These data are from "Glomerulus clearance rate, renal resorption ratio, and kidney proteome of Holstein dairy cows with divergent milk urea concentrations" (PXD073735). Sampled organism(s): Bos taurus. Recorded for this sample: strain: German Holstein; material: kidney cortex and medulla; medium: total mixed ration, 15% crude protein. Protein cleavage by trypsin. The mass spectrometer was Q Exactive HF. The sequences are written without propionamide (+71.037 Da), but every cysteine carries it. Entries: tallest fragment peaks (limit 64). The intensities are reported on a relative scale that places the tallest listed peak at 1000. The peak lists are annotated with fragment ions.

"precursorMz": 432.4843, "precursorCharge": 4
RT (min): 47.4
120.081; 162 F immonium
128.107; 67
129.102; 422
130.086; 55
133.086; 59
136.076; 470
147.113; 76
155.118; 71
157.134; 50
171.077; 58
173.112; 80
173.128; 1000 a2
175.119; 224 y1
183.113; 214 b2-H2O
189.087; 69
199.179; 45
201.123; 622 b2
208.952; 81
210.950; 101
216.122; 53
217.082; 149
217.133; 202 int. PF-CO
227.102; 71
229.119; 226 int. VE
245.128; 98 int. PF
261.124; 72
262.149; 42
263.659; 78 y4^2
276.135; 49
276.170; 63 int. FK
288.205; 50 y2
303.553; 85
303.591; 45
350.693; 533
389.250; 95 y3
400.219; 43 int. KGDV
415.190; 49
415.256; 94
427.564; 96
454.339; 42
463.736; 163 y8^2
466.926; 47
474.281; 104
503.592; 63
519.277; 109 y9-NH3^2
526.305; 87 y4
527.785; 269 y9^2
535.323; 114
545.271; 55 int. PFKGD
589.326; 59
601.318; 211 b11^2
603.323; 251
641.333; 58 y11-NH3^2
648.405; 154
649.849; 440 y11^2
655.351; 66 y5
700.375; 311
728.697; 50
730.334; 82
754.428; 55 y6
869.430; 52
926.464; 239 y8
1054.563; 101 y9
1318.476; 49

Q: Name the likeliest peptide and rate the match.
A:
#1 TVEVPFKGDVEHTIR | 99%